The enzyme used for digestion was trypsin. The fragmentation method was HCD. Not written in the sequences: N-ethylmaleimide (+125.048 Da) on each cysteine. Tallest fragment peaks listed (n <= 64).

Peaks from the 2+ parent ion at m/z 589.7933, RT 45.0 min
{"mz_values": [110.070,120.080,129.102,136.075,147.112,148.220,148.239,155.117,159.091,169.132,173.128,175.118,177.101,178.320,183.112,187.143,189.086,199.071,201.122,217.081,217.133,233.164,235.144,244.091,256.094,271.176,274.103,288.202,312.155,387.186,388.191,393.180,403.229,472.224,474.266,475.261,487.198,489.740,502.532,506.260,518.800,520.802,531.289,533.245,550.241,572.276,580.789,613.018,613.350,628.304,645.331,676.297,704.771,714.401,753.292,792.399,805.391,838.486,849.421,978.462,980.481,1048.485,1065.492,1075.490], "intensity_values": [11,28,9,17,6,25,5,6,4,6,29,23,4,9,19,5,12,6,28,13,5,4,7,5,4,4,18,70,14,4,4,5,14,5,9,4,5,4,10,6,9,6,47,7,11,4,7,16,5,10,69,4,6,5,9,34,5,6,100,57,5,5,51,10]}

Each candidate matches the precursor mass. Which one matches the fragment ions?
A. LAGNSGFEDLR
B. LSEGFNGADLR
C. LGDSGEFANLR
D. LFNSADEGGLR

B
Matched ions (b and y): 5 for A, 14 for B, 4 for C and 5 for D.

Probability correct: 99%
What each peak is:
m/z 120.080: imm(F)
m/z 173.128: a2
m/z 175.118: y1
m/z 183.112: b2-H2O
m/z 189.086: internal SE-CO
m/z 199.071: internal SE-H2O
m/z 201.122: b2
m/z 217.081: internal SE
m/z 244.091: internal GAD
m/z 256.094: internal SEG-H2O
m/z 271.176: y2-NH3
m/z 274.103: internal SEG
m/z 288.202: y2
m/z 312.155: b3-H2O
m/z 387.186: b4
m/z 388.191: y7-NH3++
m/z 403.229: y3
m/z 474.266: y4
m/z 489.740: y9++
m/z 531.289: y5
m/z 533.245: y10++
m/z 580.789: precursor-H2O++
m/z 628.304: y6-NH3
m/z 645.331: y6
m/z 792.399: y7
m/z 849.421: y8
m/z 978.462: y9
m/z 1065.492: y10